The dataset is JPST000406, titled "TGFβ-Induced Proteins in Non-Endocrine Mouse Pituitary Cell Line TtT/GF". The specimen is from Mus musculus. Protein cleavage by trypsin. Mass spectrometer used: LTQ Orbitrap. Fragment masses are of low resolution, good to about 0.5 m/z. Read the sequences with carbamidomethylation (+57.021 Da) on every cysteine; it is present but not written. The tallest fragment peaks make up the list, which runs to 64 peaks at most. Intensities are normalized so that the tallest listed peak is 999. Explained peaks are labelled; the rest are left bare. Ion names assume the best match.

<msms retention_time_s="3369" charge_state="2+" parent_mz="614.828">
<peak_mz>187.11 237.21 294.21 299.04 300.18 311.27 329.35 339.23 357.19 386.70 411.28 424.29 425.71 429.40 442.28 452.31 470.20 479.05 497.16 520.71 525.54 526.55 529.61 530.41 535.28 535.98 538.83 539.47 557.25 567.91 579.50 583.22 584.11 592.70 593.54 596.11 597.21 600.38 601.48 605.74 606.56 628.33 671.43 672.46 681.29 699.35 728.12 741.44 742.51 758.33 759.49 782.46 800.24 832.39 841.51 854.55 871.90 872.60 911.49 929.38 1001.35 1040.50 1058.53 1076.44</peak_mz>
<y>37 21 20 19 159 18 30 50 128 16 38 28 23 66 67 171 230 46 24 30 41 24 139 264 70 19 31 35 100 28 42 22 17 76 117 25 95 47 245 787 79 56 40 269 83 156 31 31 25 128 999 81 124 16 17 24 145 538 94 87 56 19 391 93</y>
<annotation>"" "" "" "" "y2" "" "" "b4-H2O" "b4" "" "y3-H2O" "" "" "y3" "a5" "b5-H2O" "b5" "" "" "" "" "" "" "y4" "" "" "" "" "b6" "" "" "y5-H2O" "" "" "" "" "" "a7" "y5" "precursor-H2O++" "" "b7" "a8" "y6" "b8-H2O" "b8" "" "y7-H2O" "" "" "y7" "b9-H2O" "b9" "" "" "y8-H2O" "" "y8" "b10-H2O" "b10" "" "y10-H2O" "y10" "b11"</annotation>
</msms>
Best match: GLGEISAATEFK(+6.02) 99%
PTMs: a heavy SILAC label on K12; Chemical formula: C48[13C]6H87N13O19; Theoretical neutral mass: 1227.6442 Da; Order taken from the database: G1-L2, G3-E4